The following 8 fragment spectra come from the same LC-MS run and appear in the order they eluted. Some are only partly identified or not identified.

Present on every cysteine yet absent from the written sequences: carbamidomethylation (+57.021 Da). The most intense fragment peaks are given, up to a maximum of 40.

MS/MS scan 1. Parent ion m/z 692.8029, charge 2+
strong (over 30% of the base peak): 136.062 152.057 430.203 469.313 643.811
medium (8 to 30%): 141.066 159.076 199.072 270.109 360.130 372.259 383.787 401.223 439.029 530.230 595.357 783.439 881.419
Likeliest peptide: ASEDTTSGS(+79.97)PPKK (85%); or something else (15%)
Interpreted peaks:
469.313  y4
643.811  p-H3PO4^2
783.439  y8-H3PO4
595.357  y6-H3PO4
881.419  y8
270.109  b3-H2O
141.066  b2-H2O
372.259  y3
159.076  b2

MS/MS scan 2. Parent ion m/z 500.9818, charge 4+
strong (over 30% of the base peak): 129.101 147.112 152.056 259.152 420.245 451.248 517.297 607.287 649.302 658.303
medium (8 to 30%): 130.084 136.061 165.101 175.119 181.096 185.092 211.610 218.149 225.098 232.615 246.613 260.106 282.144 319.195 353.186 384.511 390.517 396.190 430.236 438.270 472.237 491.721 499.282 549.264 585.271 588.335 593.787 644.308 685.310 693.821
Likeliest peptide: KSHSS(+79.97)PSLHQDEAPTTAK (45%); or KSHS(+79.97)SPSLHQDEAPTTAK (35%); or KSHSSPS(+79.97)LHQDEAPTTAK (10%); or KS(+79.97)HSSPSLHQDEAPTTAK (5%)
Interpreted peaks for the leading candidate:
517.297  y5
129.101  y1-H2O
658.303  b12-H3PO4^2
259.152  y5^2
147.112  y1
420.245  y4
218.149  y2
130.084  y1-NH3
319.195  y3
593.787  b11-H3PO4^2
225.098  SH internal
693.821  b13-H3PO4^2
588.335  y6
549.264  y10^2
472.237  b9-H3PO4^2
499.282  y5-H2O
211.610  b4-H2O^2
185.092  PS internal

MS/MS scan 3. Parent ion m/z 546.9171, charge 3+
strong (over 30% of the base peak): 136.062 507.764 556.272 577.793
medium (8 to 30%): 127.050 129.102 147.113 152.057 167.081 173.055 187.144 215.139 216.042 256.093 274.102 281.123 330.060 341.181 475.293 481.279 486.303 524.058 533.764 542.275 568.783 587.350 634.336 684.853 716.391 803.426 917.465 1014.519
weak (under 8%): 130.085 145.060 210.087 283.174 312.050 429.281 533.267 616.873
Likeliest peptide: GDTLAS(+79.97)PNSETGPGKK (99%)
Interpreted peaks:
577.793  y12-H3PO4^2
507.764  y10^2
542.275  y11-H3PO4^2
129.102  y1-H2O
587.350  y6
803.426  y8
187.144  TL-CO internal
274.102  b3
634.336  y13-H3PO4^2
486.303  y5
173.055  b2
256.093  b3-H2O
1014.519  y10
147.113  y1
917.465  y9
684.853  y14-H3PO4^2
716.391  y7
215.139  TL internal
283.174  PGK internal
429.281  y4
145.060  a2
130.085  y1-NH3

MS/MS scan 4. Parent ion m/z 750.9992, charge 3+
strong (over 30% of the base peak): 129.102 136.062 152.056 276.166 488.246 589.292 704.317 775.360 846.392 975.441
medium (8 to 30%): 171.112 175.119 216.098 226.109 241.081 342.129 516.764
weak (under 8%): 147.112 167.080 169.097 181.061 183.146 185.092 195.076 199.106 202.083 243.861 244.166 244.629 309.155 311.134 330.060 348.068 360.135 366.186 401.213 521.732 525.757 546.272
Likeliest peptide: QDKPLS(+79.97)PAGSSQEAADTPDTR (65%); or QDKPLSPAGSS(+79.97)QEAADTPDTR (10%); or QDKPLSPAGS(+79.97)SQEAADTPDTR (10%)
Interpreted peaks for the leading candidate:
276.166  y2
589.292  y5
846.392  b7
775.360  y7
704.317  y6
488.246  y4
975.441  y9
175.119  y1
216.098  a2
171.112  TP-CO internal
525.757  b11-H3PO4^2
199.106  TP internal
169.097  PA internal
244.629  y4^2

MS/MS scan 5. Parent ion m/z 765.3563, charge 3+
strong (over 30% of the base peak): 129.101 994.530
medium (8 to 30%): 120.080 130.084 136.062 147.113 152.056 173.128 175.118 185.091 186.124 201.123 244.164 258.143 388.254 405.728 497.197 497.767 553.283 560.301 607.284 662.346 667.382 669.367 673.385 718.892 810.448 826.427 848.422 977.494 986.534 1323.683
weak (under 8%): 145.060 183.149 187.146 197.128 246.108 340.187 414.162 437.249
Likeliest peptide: SGTTS(+79.97)ESGALSLEPSHIGDLQK (55%); or SGTT(+79.97)SESGALSLEPSHIGDLQK (35%)
Interpreted peaks for the leading candidate:
994.530  y9
129.101  y1-H2O
497.767  y9^2
147.113  y1
977.494  y9-NH3
553.283  y10-H2O^2
560.301  y5
826.427  y16^2
388.254  y3
201.123  LS internal
607.284  PSHIGD internal
173.128  LS-CO internal
810.448  y7
673.385  y6
185.091  PS internal
718.892  y13^2
662.346  y12^2
1323.683  y12
405.728  y7^2
258.143  y2-NH3
246.108  b3
340.187  LEP internal
145.060  b2

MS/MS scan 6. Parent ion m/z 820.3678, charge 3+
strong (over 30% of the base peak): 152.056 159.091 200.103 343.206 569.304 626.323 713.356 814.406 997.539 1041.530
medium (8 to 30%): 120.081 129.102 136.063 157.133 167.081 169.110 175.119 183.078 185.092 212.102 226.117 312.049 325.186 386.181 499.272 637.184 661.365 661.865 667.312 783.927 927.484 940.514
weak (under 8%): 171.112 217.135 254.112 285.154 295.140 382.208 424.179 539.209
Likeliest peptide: AQWPQS(+79.97)EDEGPLNLTSGPEPAR (90%)
Interpreted peaks:
814.406  y8
713.356  y7
626.323  y6
200.103  b2
343.206  y3
569.304  y5
1041.530  y10
159.091  imm(W)
175.119  y1
927.484  y9
386.181  b3
226.117  PQ internal
183.078  b2-NH3
325.186  PLN internal
637.184  PQS(+79.97)ED internal
382.208  GPLN internal
285.154  y5^2

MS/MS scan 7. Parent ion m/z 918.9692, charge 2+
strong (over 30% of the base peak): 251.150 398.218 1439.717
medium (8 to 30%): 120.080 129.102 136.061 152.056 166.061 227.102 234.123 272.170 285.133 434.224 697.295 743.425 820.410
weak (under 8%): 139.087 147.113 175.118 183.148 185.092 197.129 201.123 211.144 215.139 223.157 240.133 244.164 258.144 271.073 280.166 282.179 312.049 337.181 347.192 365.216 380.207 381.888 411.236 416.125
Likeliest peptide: IHFPLATY(+79.97)APVISAEK (75%); or IHFPLAT(+79.97)YAPVISAEK (15%)
Interpreted peaks for the leading candidate:
398.218  b3
251.150  b2
1439.717  y13
743.425  y7
434.224  y4
129.102  y1-H2O
697.295  PLATY(+79.97)A internal
285.133  HF internal
120.080  imm(F)
380.207  b3-H2O
211.144  PL internal
183.148  PL-CO internal
197.129  PV internal
223.157  a2
147.113  y1
201.123  IS internal
258.144  y2-H2O
282.179  PLA internal
347.192  y3

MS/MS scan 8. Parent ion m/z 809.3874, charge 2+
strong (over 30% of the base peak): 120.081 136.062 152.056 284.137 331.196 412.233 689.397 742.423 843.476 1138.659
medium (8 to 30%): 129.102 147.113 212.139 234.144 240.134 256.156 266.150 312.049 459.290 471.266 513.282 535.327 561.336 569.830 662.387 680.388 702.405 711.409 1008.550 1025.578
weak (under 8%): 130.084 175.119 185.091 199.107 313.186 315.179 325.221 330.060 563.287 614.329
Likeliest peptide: TS(+79.97)IIS(+79.97)LTPWKPSK (55%); or T(+79.97)SIIS(+79.97)LTPWKPSK (45%)
Interpreted peaks for the leading candidate:
742.423  y6
331.196  y3
412.233  PWK internal
843.476  y7
1138.659  y10-H3PO4
129.102  y1-H2O
459.290  y4
234.144  y2
1025.578  y9-H3PO4
147.113  y1
513.282  TPWK internal
569.830  y10-H3PO4^2
313.186  y3-H2O
130.084  y1-NH3

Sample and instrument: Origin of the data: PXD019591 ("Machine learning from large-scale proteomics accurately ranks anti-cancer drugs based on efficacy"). The sample under study is from Homo sapiens. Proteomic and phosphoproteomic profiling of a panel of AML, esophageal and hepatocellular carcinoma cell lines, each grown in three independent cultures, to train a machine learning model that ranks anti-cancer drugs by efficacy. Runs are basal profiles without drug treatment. Experimental condition: material: cancer cell line. Proteolysis: trypsin. Instrument of acquisition: Q Exactive Plus.